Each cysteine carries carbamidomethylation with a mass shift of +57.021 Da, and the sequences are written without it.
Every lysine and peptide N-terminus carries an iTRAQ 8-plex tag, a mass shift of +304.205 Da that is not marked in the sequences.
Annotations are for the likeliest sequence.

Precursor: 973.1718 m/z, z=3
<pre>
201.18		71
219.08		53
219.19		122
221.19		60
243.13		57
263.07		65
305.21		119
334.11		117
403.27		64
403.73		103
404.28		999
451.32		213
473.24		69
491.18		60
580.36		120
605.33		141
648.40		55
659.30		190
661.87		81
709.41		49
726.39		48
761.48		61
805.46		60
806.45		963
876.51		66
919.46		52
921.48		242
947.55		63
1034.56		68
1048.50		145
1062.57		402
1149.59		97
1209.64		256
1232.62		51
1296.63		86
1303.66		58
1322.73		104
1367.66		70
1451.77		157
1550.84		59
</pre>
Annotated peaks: 451.32 y1 +K, 580.36 y2 +E, 806.45 y4 +PE, 403.73 y4++, 921.48 y5 +D, 1034.56 y6 +L, 1149.59 y7 +N(+0.98), 1296.63 y8 +M(+15.99), 1367.66 y9 +A, 404.28 b1 +V, 648.40 b3 +PF, 761.48 b4 +L, 876.51 b5 +D, 947.55 b6 +A, 1062.57 b7 +D, 1209.64 b8 +F, 1322.73 b9 +L, 1451.77 b10 +E, 1550.84 b11 +V, 1303.66 y9-CH4SO, 919.46 y13-H2O++, 219.08 int(AM(+15.99)), 243.13 int(LE), 263.07 int(M(+15.99)N(+0.98)), 334.11 int(AM(+15.99)N(+0.98)), 473.24 int(PFLD), 491.18 int(M(+15.99)N(+0.98)LD), 659.30 int(PFLDAD), 305.21 intact tag
Shortlist:
* VPFLDADFLEVAM(+15.99)N(+0.98)LDPEEK, probability 0.99
Mods: oxidation on M13 and deamidation on N14; Elemental formula: C118[13C]14H205N27[15N]2O42S; Monoisotopic mass: 2916.4928 Da; Mass error: +0.3 ppm; Matched intensity: 85%; Bonds covered: 17 of 19; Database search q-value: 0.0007; Source protein: asparagine synthase (glutamine-hydrolyzing) (PTTT1_LOCUS26510, A0A8J9X5K3); Order not shown by the fragments: P2-F3, P17-E18

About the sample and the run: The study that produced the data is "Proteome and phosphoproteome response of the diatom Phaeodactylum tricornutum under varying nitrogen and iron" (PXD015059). Origin (species): Phaeodactylum tricornutum. Sample details: material: cells. The protease here was trypsin. Mass spectrometer used: LTQ Orbitrap Velos.